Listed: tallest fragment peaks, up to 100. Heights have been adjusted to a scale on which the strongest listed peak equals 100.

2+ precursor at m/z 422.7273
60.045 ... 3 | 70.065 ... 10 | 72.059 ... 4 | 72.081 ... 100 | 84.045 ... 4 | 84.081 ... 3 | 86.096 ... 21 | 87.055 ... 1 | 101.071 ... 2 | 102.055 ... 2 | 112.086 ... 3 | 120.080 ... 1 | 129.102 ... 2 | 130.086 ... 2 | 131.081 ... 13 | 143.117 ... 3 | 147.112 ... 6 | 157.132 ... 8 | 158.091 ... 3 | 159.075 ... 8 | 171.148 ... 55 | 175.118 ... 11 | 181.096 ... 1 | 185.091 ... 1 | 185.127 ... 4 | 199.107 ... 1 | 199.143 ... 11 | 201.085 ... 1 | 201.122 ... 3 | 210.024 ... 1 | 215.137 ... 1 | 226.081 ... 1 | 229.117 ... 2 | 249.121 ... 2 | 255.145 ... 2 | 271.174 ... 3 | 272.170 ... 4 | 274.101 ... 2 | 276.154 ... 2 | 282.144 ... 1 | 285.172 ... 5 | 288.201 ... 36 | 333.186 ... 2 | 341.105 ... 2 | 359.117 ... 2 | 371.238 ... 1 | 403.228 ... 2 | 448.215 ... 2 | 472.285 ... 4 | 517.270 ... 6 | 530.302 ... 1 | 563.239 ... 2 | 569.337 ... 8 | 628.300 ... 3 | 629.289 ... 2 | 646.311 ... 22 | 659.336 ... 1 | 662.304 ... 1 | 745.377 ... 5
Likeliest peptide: VVENDLR
P(correct): 99%
Also possible: nothing close
Modified residues: none; Molecular formula: C35H61N11O13; Theoretical neutral mass: 843.4450 Da; Cleavages seen: 6 of 6; From protein: Phosphate-specific transport system accessory protein PhoU (phoU, A0A0K2GJG8); Protein positions: 45-51; Precursor neutral mass: 843.440 Da
Marked peaks:
| m/z | ion |
|---|---|
| 72.081 | Imm-V |
| 84.045 | Imm-E-H2O |
| 86.096 | Imm-L/I |
| 87.055 | Imm-N |
| 102.055 | Imm-E |
| 112.086 | Imm-R-NH3 |
| 158.091 | y1-NH3 |
| 171.148 | a2 |
| 175.118 | y1 |
| 199.143 | b2 |
| 201.122 | internal-VE-CO |
| 229.117 | internal-VE |
| 271.174 | y2-NH3 |
| 288.201 | y2 |
| 341.105 | internal-END-H2O |
| 359.117 | internal-END |
| 403.228 | y3 |
| 517.270 | y4 |
| 628.300 | y5-H2O |
| 629.289 | y5-NH3 |
| 646.311 | y5 |
| 745.377 | y6 |
Probably mixed in: SADPTVPR (2+, m/z 421.72): b2 159.075, y2 272.170, b3 274.101, y3 371.238, y4 472.285, y5 569.337

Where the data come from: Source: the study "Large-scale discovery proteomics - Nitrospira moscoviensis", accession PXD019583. The analysed material came from Nitrospira moscoviensis. Experimental condition: run type: fraction series; strain: M-1; genome: NZ_CP011801.1; material: cells; medium: NOB mineral salts medium with nitrite; setting: membrane bioreactor, steady state; extract: soluble protein fraction, high pH reversed-phase fractionated; fraction: high pH fraction 1. Digested with trypsin. The instrument was Q Exactive.